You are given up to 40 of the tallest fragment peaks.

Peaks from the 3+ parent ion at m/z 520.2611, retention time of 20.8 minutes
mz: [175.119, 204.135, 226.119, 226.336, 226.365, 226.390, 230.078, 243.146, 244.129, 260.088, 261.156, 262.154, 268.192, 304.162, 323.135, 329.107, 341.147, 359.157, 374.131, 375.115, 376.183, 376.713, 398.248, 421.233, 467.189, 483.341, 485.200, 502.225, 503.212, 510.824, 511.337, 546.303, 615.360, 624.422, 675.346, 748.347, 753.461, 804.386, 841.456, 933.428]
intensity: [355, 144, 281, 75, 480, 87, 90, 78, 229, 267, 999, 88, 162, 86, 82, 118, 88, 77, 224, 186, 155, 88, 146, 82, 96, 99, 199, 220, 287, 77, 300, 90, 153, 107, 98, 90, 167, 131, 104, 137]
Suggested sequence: [-17.0265]-QDSHVGTVHAQLQR
Assignment confidence: uncertain
Could also be: nothing close
Fragment matches: 175.119 y1, 615.360 y5, 546.303 y10-NH3 2+, 376.713 y6 2+
Probable second peptide in the scan: RLQLLEEENKER, charge 3, m/z 519.62; its peaks: 304.162 y2, 398.248 b3, 511.337 b4, 624.422 b5, 675.346 y5, 753.461 b6, 804.386 y6, 933.428 y7

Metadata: The analysed material came from Homo sapiens. Sample details: strain: MCF7; material: cells; extract: pan-14-3-3 immunoprecipitation. Proteolysis: trypsin. For these measurements the instrument was Orbitrap Exploris 480 and fragmentation was done by HCD.